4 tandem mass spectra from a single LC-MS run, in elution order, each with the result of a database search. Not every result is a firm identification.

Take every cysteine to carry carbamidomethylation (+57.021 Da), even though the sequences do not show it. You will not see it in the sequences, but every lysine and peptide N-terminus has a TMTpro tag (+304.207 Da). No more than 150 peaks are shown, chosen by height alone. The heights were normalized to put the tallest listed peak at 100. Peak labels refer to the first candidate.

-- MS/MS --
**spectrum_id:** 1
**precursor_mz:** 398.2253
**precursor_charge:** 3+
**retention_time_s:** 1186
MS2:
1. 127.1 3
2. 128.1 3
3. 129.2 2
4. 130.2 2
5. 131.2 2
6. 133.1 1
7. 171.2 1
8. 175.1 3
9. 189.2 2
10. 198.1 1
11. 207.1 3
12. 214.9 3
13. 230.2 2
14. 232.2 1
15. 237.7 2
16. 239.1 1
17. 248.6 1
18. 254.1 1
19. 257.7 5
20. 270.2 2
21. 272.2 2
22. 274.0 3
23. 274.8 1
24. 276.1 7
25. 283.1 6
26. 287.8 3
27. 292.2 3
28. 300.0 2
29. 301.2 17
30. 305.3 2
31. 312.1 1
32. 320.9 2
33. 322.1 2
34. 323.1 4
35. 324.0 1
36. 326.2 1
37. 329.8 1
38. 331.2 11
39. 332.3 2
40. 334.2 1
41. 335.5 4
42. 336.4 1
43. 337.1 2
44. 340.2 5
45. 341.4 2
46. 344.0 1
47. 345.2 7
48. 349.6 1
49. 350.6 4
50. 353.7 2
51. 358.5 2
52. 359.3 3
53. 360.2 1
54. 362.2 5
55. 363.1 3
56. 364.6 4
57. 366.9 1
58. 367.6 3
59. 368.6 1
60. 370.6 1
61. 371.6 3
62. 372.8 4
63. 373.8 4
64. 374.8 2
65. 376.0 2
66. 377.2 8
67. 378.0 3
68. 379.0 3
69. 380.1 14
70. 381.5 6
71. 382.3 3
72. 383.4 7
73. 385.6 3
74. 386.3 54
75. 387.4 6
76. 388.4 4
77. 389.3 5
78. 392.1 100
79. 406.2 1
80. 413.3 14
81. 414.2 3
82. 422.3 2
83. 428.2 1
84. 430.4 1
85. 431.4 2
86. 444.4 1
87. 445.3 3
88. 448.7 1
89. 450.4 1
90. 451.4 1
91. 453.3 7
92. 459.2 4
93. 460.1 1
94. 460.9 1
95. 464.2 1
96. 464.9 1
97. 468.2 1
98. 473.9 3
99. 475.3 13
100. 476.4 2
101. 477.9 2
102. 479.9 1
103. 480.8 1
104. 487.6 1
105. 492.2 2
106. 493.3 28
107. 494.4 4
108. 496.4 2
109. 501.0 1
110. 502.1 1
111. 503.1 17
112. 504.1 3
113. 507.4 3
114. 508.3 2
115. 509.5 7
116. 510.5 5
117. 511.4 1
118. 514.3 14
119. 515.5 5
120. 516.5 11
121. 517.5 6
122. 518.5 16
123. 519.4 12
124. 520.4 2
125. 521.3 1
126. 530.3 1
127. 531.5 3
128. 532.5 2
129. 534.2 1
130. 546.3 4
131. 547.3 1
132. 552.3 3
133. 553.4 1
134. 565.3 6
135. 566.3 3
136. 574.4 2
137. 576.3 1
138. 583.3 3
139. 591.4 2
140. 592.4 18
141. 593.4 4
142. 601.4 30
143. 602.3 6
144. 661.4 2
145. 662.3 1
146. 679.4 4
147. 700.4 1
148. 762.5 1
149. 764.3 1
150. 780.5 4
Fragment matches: 175.1 -> y1 +R | 276.1 -> y2 +T | 413.3 -> y3 +H | 514.3 -> y4 +T | 601.4 -> y5 +S | 301.2 -> y5^2+ | 493.3 -> b2 +TS | 592.4 -> b3 +V | 679.4 -> b4 +S | 780.5 -> b5 +T | 475.3 -> b2-H2O | 331.2 -> b4-H2O^2+ | 392.1 -> p-H2O^3+ | 414.2 -> y3 13C | 476.4 -> b2-H2O 13C | 494.4 -> b2 13C | 515.5 -> y4 13C | 593.4 -> b3 13C | 602.3 -> y5 13C
Suggested sequence: TSVSTHTR
Match confidence: almost certain

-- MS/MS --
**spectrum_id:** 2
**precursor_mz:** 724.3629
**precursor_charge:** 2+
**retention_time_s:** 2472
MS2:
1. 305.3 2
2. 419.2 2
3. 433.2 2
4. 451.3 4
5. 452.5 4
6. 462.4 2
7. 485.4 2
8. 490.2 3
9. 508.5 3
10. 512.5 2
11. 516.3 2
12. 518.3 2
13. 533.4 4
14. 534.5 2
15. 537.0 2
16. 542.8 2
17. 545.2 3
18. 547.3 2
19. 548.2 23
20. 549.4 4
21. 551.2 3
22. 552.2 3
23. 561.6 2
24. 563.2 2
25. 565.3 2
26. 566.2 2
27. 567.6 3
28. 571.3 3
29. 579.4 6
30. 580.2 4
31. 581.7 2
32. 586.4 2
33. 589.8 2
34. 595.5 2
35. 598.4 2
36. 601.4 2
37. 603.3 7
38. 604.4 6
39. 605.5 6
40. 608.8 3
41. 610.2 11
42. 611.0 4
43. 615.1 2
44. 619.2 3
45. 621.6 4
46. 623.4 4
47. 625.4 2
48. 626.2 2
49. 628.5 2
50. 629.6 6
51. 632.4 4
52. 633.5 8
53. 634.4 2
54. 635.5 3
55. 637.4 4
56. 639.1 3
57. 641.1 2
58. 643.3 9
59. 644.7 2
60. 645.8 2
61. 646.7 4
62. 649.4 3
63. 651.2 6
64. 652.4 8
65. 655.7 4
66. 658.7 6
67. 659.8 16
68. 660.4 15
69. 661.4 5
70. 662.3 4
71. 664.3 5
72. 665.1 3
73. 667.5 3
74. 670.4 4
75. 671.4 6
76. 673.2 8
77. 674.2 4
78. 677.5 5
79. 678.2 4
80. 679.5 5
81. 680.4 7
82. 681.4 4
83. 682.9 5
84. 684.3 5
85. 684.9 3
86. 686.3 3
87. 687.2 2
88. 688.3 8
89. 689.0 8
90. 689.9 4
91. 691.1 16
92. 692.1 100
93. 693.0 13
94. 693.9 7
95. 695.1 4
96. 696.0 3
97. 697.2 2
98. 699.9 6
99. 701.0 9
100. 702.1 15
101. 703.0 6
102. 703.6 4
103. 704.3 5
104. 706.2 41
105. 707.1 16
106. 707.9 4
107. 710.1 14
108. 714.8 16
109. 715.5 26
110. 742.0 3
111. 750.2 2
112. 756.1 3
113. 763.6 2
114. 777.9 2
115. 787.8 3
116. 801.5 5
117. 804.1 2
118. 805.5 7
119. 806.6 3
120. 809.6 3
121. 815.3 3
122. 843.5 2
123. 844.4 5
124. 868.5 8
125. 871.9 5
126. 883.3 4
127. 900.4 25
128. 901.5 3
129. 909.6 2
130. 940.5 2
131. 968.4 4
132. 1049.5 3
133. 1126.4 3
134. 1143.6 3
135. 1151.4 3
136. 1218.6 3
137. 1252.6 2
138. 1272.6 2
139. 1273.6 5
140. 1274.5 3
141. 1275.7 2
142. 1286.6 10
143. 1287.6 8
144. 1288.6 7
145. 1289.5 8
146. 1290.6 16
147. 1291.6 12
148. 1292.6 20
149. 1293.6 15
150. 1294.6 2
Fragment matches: 643.3 -> y5 | 900.4 -> y7 +QE | 433.2 -> b2 +GA | 548.2 -> b3 +D | 805.5 -> b5 +QE | 1273.6 -> b9 | 715.5 -> p-H2O^2+ | 549.4 -> b3 13C | 806.6 -> b5 13C | 901.5 -> y7 13C | 1274.5 -> b9 13C
Suggested sequence: GADQEYSAFR
Match confidence: less likely

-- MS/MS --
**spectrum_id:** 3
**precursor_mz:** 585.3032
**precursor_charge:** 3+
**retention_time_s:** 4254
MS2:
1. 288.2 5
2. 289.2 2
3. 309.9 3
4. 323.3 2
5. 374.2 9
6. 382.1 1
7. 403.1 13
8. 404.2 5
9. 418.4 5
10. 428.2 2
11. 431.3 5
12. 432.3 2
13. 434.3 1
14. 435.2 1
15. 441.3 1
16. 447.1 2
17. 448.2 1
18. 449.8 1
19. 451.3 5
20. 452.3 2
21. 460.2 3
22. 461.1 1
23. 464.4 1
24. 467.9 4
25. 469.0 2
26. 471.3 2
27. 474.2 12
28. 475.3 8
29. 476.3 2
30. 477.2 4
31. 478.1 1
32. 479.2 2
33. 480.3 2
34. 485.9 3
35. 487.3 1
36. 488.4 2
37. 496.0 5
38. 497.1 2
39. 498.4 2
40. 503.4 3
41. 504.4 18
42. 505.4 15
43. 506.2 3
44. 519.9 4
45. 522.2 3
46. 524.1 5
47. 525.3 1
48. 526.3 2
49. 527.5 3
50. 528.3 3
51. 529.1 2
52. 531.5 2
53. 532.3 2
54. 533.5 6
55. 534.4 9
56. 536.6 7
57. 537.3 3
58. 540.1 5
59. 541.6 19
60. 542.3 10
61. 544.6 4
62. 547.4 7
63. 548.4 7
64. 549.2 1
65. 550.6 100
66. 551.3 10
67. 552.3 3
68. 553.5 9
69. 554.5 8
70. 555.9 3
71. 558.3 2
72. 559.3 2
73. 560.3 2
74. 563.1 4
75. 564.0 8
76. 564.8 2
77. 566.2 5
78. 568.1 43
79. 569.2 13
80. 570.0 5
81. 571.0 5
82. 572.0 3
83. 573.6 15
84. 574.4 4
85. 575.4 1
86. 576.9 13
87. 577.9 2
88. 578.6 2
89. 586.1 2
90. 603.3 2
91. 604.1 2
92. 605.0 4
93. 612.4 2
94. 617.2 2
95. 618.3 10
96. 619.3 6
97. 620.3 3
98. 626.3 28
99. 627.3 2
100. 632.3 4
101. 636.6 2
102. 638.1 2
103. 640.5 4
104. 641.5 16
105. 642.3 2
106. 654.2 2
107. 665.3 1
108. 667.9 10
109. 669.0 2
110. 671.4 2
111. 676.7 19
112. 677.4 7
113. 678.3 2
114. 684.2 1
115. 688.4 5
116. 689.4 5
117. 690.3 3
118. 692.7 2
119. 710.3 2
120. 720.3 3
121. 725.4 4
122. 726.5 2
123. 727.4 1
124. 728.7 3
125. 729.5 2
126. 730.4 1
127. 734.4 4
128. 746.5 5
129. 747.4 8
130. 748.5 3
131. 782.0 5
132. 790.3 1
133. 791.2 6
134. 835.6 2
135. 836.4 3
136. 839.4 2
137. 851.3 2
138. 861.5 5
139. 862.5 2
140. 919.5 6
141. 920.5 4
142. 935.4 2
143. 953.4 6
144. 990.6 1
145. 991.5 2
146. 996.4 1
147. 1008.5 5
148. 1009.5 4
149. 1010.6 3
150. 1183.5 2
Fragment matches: 288.2 -> y2 +LR | 403.1 -> y3 +D | 474.2 -> y4 +A | 573.6 -> y5 +V | 688.4 -> y6 +D | 504.4 -> y9^2+ +GDF | 547.4 -> b2 +LE | 618.3 -> b3 +A | 747.4 -> b4 +E | 374.2 -> b4^2+ | 919.5 -> b6 +GD | 676.7 -> b10^2+ | 574.4 -> y5 13C | 748.5 -> b4 13C | 920.5 -> b6 13C
Suggested sequence: LEAEGDFDVADLR
Match confidence: highly likely

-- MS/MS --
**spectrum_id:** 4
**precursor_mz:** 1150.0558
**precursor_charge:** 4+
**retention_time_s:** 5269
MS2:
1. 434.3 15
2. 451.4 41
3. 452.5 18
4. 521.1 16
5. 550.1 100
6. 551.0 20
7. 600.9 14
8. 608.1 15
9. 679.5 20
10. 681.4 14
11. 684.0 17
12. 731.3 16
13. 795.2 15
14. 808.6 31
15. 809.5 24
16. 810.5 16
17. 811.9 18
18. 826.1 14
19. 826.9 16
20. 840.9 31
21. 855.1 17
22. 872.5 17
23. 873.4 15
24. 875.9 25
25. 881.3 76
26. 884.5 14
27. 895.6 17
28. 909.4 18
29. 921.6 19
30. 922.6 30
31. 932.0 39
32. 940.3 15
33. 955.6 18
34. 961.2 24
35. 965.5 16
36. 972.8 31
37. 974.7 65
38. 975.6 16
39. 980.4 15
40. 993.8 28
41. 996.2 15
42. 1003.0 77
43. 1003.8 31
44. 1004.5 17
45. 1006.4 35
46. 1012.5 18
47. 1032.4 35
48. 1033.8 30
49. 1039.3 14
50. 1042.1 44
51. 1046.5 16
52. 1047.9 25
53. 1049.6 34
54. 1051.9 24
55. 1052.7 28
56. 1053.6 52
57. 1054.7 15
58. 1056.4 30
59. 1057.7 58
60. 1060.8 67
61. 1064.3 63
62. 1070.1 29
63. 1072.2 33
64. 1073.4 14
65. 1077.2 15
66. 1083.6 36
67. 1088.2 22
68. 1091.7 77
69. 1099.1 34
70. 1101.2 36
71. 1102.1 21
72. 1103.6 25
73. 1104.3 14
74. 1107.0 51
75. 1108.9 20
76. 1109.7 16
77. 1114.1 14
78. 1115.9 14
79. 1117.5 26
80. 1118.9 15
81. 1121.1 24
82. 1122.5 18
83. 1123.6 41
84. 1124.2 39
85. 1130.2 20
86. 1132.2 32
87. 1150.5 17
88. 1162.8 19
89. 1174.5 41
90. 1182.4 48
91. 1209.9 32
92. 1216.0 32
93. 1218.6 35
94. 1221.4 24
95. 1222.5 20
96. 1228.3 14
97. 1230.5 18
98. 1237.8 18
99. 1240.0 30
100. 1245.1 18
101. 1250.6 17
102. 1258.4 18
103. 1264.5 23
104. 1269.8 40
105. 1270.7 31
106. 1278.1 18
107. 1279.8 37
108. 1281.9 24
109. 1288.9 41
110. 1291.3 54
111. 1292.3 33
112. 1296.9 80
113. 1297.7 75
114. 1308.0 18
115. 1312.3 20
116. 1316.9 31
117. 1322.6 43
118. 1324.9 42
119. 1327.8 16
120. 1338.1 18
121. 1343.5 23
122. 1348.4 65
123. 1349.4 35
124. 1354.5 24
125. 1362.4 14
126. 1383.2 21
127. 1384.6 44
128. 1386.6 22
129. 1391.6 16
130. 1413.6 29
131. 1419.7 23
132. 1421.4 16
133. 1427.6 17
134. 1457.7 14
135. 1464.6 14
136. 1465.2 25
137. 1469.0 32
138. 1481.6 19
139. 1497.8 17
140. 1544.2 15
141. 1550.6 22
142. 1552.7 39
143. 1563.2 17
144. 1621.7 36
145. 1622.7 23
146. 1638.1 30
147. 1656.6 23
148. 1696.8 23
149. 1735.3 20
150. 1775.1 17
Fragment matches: 451.4 -> y1 +K | 679.5 -> y3 +EV | 808.6 -> y4 +E | 921.6 -> y5 +L | 1049.6 -> y6 +Q | 974.7 -> y15^2+ | 434.3 -> b1 +E | 1550.6 -> b11 | 1621.7 -> b12 +A | 1296.9 -> b20^2+ | 1696.8 -> b28^2+ | 1775.1 -> b30^2+ +GV | 1182.4 -> b18^2+ or y19^2+ | 1622.7 -> b12 13C
Suggested sequence: ETEGEGQQEEEAQLEEIEETGGEGLQEEGVQLEEVK
Match confidence: highly likely

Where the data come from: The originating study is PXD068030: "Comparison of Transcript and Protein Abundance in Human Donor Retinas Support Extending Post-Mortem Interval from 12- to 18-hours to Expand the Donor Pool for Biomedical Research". The material is from Homo sapiens. Conditions of this sample: material: retina (macular punch inferior to fovea); mixed in multiplex: post-mortem interval 12 h and 18 h, 7 donors; fraction: high pH fraction 17% acetonitrile. Peptides were produced with trypsin as the protease. Instrument and fragmentation method: Orbitrap Eclipse, CID. Fragments were measured at unit resolution, so match them within 0.5 m/z.